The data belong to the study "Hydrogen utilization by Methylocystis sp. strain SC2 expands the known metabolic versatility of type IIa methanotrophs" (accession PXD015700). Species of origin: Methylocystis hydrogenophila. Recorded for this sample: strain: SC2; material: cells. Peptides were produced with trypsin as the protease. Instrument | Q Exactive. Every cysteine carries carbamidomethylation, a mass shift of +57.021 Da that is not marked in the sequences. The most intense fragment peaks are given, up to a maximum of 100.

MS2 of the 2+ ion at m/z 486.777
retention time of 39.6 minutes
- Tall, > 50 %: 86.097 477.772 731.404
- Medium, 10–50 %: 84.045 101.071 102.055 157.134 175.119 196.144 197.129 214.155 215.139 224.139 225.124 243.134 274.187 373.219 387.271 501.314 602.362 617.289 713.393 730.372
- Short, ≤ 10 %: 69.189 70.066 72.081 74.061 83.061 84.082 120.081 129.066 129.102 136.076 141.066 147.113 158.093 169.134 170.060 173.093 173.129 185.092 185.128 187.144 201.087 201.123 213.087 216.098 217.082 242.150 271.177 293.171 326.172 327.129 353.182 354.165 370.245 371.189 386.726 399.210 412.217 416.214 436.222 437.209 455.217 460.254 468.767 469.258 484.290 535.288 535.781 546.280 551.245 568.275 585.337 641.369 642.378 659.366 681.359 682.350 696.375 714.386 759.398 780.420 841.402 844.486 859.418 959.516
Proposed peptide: QLETNLVR, 99%
PTMs: none | Chemical formula: C41H73N13O14 | Monoisotopic mass: 971.5400 Da | Explained intensity: 69% | Residues the ladder does not order: none
Assigned peaks: imm(V) at 72.081, imm(T) at 74.061, imm(E-H2O) at 84.045, imm(L/I) at 86.097, a1 at 101.071, imm(E) at 102.055, y1-NH3 at 158.093, y1 at 175.119, a2 at 214.155, internal LE-CO at 215.139, internal TN at 216.098, b2-H2O at 224.139, b2-NH3 at 225.124, b2 at 242.150, internal LE at 243.134, y2 at 274.187, y5-NH3(2+) at 293.171, b3-H2O at 353.182, b3-NH3 at 354.165, y3-NH3 at 370.245, b3 at 371.189, y3 at 387.271, b4-NH3 at 455.217, p-H2O(2+) at 477.772, y4-NH3 at 484.290, y4 at 501.314, b5-H2O at 568.275, y5-NH3 at 585.337, y5 at 602.362, b6-H2O at 681.359, y6-H2O at 713.393, y6 at 731.404, b7-H2O at 780.420, y7 at 844.486